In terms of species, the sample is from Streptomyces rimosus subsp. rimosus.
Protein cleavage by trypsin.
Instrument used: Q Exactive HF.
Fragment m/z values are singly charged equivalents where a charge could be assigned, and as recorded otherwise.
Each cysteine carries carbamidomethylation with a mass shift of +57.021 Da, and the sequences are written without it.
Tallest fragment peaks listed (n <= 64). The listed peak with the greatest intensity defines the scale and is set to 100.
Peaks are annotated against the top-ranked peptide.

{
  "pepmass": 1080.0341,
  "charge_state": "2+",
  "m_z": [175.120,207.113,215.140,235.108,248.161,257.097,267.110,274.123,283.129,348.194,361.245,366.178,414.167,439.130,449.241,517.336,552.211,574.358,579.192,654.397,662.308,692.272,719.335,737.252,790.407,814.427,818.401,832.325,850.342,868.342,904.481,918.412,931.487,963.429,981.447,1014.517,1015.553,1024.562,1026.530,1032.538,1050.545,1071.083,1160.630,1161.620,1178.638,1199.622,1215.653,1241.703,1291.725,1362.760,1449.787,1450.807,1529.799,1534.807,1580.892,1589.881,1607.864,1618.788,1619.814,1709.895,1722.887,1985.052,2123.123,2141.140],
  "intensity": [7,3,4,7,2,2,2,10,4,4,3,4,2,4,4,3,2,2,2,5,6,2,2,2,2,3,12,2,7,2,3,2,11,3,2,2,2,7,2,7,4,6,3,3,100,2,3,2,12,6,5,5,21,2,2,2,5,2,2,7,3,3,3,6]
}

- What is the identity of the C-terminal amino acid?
  Lysine, i.e. K.

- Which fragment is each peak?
  248.161 = y2 +TK, 361.245 = y3 +I, 517.336 = y5 +GV, 654.397 = y6 +H, 814.427 = y7 +C, 1024.562 = y9 +PL, 1178.638 = y11 +PG, 1291.725 = y12 +L, 1362.760 = y13 +A, 1449.787 = y14 +S, 1607.864 = y16 +GT, 1722.887 = y17 +D, 274.123 = b2 +LC, 552.211 = b4 +YD, 981.447 = b9, 1160.630 = y11-18, 1161.620 = y11-17, 692.272 = b6-18, 850.342 = b8-18, 963.429 = b9-18, 215.140 = IT internal, 439.130 = CYD internal, 662.308 = PGPLCH internal

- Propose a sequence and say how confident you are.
  * LCYDGTSALPGPLCHGVITK [99%]

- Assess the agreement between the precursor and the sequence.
  The deviation from the calculated m/z of 1080.0348 is -0.7 ppm.

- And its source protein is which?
  N-acetylmuramoyl-L-alanine amidase (SRIMR7_13225, A0ABY3YYI8), residues 60 to 79.